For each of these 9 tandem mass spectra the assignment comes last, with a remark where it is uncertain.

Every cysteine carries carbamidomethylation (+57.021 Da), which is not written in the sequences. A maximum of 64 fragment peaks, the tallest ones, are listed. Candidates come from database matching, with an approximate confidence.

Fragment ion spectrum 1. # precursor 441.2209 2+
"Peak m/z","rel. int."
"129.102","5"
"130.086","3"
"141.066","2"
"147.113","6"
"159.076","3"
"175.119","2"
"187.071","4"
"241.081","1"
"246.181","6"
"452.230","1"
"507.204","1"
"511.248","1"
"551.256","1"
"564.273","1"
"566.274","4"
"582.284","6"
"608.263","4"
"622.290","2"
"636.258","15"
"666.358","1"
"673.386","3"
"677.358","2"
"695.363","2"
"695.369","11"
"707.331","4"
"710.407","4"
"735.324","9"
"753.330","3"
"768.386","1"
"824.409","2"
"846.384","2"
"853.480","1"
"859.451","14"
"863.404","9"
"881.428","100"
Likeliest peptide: GELANEVK, carrying a sodium ion in place of a proton (+21.982 Da) at an undetermined site - 90%
Annotated peaks: y1-18 at 129.102, y1-17 at 130.086, y1 at 147.113, a2 at 159.076, b2 at 187.071, y2 at 246.181, y4 at 511.248, y5-18 at 564.273, y5 at 582.284, a6 at 608.263, b6 at 636.258, y6-18 at 677.358, y6 at 695.369, a7 at 707.331, b7 at 735.324, y7 at 824.409, p at 881.428

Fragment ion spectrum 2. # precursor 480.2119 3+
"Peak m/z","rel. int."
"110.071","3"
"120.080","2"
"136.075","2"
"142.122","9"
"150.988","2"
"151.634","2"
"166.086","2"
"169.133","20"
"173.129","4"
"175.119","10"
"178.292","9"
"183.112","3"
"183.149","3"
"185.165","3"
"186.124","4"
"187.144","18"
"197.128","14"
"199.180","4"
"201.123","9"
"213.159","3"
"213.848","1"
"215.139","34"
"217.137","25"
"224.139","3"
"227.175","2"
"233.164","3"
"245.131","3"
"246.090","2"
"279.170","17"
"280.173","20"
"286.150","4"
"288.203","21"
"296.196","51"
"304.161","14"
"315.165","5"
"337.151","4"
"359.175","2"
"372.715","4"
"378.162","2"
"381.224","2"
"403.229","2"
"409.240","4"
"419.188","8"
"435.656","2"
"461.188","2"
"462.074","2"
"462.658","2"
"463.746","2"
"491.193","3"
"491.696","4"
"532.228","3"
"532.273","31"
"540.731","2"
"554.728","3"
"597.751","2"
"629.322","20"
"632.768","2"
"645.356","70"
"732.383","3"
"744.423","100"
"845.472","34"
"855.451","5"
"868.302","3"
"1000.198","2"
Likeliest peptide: IMNVIGEPIDER, carrying an iron(III) ion in place of three protons (+52.911 Da) at an undetermined site - 90%
Annotated peaks: y1 at 175.119, a2 at 217.137, b2 at 245.131, y2-18 at 286.150, y2 at 304.161, y5^2 at 315.165, b3 at 359.175, y3 at 419.188, y8^2 at 491.193, y4 at 532.273, y9^2 at 540.731, y10^2 at 597.751, y5 at 629.322, y7 at 868.302

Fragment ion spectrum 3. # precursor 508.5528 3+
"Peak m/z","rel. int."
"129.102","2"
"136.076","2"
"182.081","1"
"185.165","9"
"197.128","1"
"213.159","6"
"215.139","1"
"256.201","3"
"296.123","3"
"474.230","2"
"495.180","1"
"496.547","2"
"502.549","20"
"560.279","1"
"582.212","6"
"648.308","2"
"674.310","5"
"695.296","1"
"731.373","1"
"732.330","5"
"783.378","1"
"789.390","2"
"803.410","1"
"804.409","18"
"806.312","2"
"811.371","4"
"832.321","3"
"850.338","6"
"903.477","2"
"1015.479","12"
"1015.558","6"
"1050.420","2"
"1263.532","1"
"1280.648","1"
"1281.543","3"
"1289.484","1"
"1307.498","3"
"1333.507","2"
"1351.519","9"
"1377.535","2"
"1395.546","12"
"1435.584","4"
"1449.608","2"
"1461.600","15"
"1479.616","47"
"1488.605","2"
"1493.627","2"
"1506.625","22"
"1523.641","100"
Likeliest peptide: not identified

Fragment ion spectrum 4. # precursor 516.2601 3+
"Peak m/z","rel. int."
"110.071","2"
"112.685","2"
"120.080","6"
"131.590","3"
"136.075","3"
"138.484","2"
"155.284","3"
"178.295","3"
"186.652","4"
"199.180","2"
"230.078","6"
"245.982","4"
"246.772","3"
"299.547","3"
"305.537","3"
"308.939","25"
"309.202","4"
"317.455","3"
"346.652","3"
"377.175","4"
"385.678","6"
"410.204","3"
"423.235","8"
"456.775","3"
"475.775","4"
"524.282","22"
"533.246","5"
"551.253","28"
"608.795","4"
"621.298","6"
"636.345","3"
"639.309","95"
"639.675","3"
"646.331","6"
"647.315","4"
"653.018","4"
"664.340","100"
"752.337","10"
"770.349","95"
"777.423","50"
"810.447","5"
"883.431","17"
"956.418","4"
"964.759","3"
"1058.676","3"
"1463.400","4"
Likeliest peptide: N[+0.9840]HQGLLLMDTTFR - 85%; or NHQ[+0.9840]GLLLMDTTFR - 10%
Elemental formula: C67H107N19O21S; Calculated monoisotopic mass: 1545.7610 Da; Precursor mass error: -1.6 ppm; Cleavages seen: 6 of 12
Annotated peaks for the leading candidate: imm(H) at 110.071, imm(F) at 120.080, y6^2 at 385.678, y3 at 423.235, y4 at 524.282, b5-18 at 533.246, b5 at 551.253, y5-18 at 621.298, a6 at 636.345, y5 at 639.309, b6-18 at 646.331, b6-17 at 647.315, b6 at 664.340, y6-18 at 752.337, y6 at 770.349, b7 at 777.423, y7 at 883.431

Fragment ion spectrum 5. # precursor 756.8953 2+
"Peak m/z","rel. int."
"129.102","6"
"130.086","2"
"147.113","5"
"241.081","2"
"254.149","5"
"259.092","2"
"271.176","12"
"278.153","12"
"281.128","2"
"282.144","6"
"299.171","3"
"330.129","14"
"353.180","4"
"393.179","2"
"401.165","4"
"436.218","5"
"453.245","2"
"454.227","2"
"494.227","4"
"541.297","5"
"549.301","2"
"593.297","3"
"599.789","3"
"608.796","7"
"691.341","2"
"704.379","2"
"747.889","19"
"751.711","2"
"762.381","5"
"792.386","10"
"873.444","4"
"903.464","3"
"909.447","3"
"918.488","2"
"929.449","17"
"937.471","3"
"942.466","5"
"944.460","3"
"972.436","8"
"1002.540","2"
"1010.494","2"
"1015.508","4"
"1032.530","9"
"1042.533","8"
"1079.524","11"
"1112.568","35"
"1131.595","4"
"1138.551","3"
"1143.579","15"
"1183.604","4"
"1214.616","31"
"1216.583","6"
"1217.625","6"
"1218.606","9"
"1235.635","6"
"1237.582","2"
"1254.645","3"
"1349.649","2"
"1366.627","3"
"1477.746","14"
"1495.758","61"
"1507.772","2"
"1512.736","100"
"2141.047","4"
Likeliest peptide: none found

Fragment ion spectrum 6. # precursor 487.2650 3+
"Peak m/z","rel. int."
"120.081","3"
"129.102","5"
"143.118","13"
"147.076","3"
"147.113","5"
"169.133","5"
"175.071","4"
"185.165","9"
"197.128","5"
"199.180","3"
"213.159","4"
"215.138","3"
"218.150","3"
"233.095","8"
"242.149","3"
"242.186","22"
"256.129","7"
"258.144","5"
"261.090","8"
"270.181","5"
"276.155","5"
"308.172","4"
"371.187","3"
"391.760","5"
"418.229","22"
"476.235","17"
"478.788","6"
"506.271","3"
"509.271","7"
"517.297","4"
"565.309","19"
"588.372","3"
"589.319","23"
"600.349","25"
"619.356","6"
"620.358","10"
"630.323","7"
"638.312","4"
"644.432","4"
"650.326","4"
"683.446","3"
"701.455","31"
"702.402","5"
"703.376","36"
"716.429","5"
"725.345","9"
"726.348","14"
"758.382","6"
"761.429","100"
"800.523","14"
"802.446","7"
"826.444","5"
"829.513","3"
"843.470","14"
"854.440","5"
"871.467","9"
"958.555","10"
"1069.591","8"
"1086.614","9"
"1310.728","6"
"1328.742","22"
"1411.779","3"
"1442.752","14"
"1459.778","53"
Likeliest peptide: Q[-17.0265]KKFDQLLAEEK - 20%; or QKKFDQ[-17.0265]LLAEEK - 15%
Annotated peaks for the leading candidate: imm(F) at 120.081, y1-18 at 129.102, y1 at 147.113, y2-18 at 258.144, y2 at 276.155, y4 at 476.235, y5 at 589.319, b5 at 630.323, y6 at 702.402, b6 at 758.382, a7 at 843.470, b7-17 at 854.440, b7 at 871.467, p at 1459.778

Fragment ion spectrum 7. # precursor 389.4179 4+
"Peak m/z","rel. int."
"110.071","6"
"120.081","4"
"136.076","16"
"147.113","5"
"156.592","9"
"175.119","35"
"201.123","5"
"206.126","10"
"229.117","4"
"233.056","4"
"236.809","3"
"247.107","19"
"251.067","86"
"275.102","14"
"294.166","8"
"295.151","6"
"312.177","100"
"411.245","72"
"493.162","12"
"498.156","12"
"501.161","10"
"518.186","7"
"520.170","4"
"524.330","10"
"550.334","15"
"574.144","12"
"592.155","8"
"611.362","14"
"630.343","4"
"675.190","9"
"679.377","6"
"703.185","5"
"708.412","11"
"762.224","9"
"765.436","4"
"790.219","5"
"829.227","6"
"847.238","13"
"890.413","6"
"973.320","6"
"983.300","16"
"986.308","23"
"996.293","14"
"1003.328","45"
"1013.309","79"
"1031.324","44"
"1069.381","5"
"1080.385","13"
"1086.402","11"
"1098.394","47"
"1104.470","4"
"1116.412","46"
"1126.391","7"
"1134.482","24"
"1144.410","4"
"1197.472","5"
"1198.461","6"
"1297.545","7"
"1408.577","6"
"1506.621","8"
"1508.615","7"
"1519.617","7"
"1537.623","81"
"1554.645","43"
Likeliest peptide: QEYDESGPSIVHR, carrying a calcium ion in place of two protons (+37.947 Da) at an undetermined site - 90%
Annotated peaks: imm(H) at 110.071, imm(Y) at 136.076, y2^2 at 156.592, y1 at 175.119, internal-SI at 201.123, y3^2 at 206.126, y6^3 at 236.809, y2-18 at 294.166, y2-17 at 295.151, y2 at 312.177, y3 at 411.245, b4-18 at 518.186, y4 at 524.330, y5 at 611.362, a5 at 675.190, b5 at 703.185, y6 at 708.412, a6 at 762.224, y7 at 765.436, b6 at 790.219, b7-18 at 829.227, b7 at 847.238, a9 at 1003.328, b9-18 at 1013.309, b9 at 1031.324, a10 at 1116.412, b10-18 at 1126.391, y10 at 1134.482, b10 at 1144.410, y11 at 1297.545, y12-18 at 1408.577, p at 1554.645

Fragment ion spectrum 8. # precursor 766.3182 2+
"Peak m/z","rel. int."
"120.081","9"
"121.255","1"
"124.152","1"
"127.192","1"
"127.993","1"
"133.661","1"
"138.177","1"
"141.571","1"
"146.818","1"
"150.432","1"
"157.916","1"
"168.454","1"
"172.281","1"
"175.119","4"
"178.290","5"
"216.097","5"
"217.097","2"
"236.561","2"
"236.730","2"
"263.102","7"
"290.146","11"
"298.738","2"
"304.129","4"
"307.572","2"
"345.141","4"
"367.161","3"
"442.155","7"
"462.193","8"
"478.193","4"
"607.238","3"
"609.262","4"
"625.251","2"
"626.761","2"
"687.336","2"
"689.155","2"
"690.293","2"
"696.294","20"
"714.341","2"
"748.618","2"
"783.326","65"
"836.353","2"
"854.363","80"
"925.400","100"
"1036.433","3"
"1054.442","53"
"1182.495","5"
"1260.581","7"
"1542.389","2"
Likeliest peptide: FS[+27.9949]SQEAASSFGDDR - 65%; or FSS[+27.9949]QEAASSFGDDR - 15%; or [+27.9949]-FSSQEAASSFGDDR - 10%
Annotated peaks for the leading candidate: imm(F) at 120.081, y1 at 175.119, internal-SQ at 216.097, b2 at 263.102, y2 at 290.146, internal-SQE at 345.141, y4 at 462.193, b4 at 478.193, b5 at 607.238, y5 at 609.262, y12-17^2 at 626.761, y6 at 696.294, y7 at 783.326, y8 at 854.363, y9 at 925.400, y10-18 at 1036.433, y10 at 1054.442, y11 at 1182.495

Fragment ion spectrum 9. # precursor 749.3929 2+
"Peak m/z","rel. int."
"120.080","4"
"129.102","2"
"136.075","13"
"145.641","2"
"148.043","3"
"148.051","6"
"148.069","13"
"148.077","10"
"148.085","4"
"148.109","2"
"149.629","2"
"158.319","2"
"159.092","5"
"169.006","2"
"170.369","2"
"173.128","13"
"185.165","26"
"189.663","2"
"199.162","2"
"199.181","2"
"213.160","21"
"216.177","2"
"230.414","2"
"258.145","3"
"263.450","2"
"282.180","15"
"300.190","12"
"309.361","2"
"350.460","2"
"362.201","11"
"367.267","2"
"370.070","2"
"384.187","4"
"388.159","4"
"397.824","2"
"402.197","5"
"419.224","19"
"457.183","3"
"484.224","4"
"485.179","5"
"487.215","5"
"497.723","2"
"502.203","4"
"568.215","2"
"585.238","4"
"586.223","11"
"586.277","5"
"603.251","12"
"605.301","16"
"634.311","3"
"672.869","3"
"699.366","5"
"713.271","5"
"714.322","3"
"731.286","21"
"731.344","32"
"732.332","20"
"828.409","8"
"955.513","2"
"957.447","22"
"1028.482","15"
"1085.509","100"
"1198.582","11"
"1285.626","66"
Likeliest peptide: LVSIGAEEIVDGN[-17.0265]AK - 70%
Annotated peaks: y1-18 at 129.102, a2 at 185.165, b2 at 213.160, internal-SIG at 258.145, b3-18 at 282.180, b3 at 300.190, y5 at 487.215, y6 at 586.277, y13-18^2 at 634.311, y7 at 699.366, y8 at 828.409, y9 at 957.447, y10 at 1028.482, y11 at 1085.509, y12 at 1198.582, y13 at 1285.626

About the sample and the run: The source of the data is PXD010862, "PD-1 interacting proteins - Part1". Organism(s): Mus musculus. Short-term expanded CD4+ T cells were lysed in n-dodecyl-β-maltoside buffer. Affinity purification was on Strep-Tactin beads with D-biotin elution, then tryptic digestion. Analysis was on an Orbitrap Fusion Lumos using DDA HCD for the spectral library and SWATH-MS for quantification. Enzyme: trypsin. Instrument of acquisition: Orbitrap Fusion Lumos. Note that fragments of known charge are reported as if singly charged.